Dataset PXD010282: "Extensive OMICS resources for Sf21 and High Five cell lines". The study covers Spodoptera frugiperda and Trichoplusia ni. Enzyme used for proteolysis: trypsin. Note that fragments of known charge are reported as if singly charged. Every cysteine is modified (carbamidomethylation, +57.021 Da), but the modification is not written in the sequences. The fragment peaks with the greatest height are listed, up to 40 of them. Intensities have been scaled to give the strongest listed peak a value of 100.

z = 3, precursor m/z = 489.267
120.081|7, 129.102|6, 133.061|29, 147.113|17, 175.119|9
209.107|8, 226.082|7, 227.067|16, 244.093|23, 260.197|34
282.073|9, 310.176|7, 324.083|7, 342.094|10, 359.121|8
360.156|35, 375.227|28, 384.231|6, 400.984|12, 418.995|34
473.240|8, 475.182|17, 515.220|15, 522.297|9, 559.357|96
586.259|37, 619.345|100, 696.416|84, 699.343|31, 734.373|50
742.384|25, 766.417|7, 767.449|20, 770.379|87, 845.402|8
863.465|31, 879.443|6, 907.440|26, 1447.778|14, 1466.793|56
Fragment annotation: y1 175.119, y7-H2O++ 375.227, y7++ 384.231, b4 515.220, y5 559.357, b5 586.259, y6 696.416, b6 699.343, a7 742.384, y7 767.449, b7 770.379, a8 879.443, b8 907.440
Proposed peptide: QRDDALAHALSLR
Chance of being right: 98%
Other contenders: none found
PTMs: none
Elemental formula: C61H104N22O20
Monoisotopic mass: 1464.7797 Da
Explained intensity: 45%
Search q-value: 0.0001
Protein match: E3 ubiquitin-protein ligase UNKL isoform X1 (LOC113492193, A0A7E5VAM7)
Residues: 554-566
Precursor neutral mass: 1464.779 Da